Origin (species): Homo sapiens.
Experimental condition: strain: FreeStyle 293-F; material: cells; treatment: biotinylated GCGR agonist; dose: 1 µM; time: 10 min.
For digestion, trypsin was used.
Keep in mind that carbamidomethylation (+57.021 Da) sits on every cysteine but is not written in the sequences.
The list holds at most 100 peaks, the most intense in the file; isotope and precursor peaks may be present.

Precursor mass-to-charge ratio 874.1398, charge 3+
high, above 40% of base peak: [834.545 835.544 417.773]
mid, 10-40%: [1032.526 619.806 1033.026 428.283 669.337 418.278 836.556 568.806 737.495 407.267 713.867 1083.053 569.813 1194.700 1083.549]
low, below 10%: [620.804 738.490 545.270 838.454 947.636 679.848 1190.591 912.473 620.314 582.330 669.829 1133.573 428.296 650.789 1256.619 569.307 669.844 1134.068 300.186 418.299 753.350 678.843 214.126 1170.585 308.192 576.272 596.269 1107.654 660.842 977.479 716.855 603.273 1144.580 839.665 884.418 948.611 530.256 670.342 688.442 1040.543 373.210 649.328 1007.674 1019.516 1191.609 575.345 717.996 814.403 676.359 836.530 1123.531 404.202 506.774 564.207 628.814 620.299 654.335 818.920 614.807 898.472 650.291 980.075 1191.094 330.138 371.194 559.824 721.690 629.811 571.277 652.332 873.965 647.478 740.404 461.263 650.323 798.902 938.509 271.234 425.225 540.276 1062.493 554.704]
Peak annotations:
y4: 428.283
y7 +PLV: 737.495
y8 +P: 834.545
y8 2+: 417.773
y9 +L: 947.636
y10 +C: 1107.654
y11 +S: 1194.700
b4: 373.210
b9: 912.473
b10 +Q: 1040.543
b12 +ES: 1256.619
PPLV internal: 407.267
PSQQV internal: 540.276
y8 2+ isotope: 418.278
y8 isotope: 835.544
Proposed peptides:
  ALSTPSQQVQESVASCLPPLVPAIK: fairly high, 90%
Mods: only the fixed ones | Elemental formula: C115H194N30O37S | Monoisotopic mass: 2619.3942 Da | Protein match: Stalled ribosome sensor GCN1 (GCN1, Q92616) | Residues: 1347-1371 | Protein's organism: Homo sapiens | Precursor neutral mass: 2619.398 Da | Order not shown by the fragments: A1-T4, P5-V9, E11-S12, V13-A14, P19-V21, P22-K25